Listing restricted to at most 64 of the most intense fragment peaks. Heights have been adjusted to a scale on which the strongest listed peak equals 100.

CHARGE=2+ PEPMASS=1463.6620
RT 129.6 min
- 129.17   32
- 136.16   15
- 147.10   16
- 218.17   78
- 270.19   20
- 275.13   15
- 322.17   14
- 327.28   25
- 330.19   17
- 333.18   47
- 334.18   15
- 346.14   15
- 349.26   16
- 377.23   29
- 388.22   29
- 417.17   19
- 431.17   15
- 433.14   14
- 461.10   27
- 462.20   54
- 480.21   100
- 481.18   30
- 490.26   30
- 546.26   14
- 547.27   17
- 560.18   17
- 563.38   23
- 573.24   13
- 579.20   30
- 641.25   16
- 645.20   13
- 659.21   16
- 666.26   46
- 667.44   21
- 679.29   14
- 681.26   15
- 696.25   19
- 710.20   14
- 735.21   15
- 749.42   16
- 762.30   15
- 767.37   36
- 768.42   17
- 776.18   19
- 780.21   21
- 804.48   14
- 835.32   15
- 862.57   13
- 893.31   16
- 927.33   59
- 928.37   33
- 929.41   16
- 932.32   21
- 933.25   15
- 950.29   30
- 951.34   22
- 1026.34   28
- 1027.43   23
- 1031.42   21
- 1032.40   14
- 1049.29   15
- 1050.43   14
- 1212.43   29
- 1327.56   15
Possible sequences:
- GTLGYTEDDVVSTDFNGEVC(cam)TSVFDAK (prob. 0.90)
Modified residues: carbamidomethylation on C20
Elemental formula: C125H188N30O49S
Calculated mass: 2925.2862 Da
Precursor mass error: +7.9 ppm
Share of listed intensity explained: 45%
Precursor neutral mass: 2925.309 Da
Stretches of unproven order: G1-N16, G17-E18
What each peak is:
- 129.17   32 (y1-H2O)
- 136.16   15 (?)
- 147.10   16 (y1)
- 218.17   78 (y2)
- 270.19   20 (?)
- 275.13   15 (?)
- 322.17   14 (?)
- 327.28   25 (?)
- 330.19   17 (?)
- 333.18   47 (y3)
- 334.18   15 (?)
- 346.14   15 (?)
- 349.26   16 (?)
- 377.23   29 (?)
- 388.22   29 (?)
- 417.17   19 (?)
- 431.17   15 (?)
- 433.14   14 (?)
- 461.10   27 (?)
- 462.20   54 (y4-H2O)
- 480.21   100 (y4)
- 481.18   30 (y4 isotope)
- 490.26   30 (?)
- 546.26   14 (?)
- 547.27   17 (?)
- 560.18   17 (?)
- 563.38   23 (?)
- 573.24   13 (?)
- 579.20   30 (y5)
- 641.25   16 (?)
- 645.20   13 (?)
- 659.21   16 (?)
- 666.26   46 (y6)
- 667.44   21 (y6 isotope)
- 679.29   14 (?)
- 681.26   15 (?)
- 696.25   19 (?)
- 710.20   14 (?)
- 735.21   15 (?)
- 749.42   16 (?)
- 762.30   15 (?)
- 767.37   36 (y7)
- 768.42   17 (y7 isotope)
- 776.18   19 (?)
- 780.21   21 (?)
- 804.48   14 (?)
- 835.32   15 (?)
- 862.57   13 (?)
- 893.31   16 (?)
- 927.33   59 (y8)
- 928.37   33 (y8 isotope)
- 929.41   16 (?)
- 932.32   21 (?)
- 933.25   15 (?)
- 950.29   30 (?)
- 951.34   22 (?)
- 1026.34   28 (y9)
- 1027.43   23 (y9 isotope)
- 1031.42   21 (?)
- 1032.40   14 (?)
- 1049.29   15 (?)
- 1050.43   14 (?)
- 1212.43   29 (y11)
- 1327.56   15 (?)

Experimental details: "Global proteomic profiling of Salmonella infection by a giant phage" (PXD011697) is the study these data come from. Source organism: Salmonella phage SPN3US. Conditions of this sample: material: cells; medium: M9CA medium with glucose. Digestion: trypsin. The instrument used was Orbitrap Fusion Lumos. Fragments were measured at unit resolution, so match them within 0.5 m/z.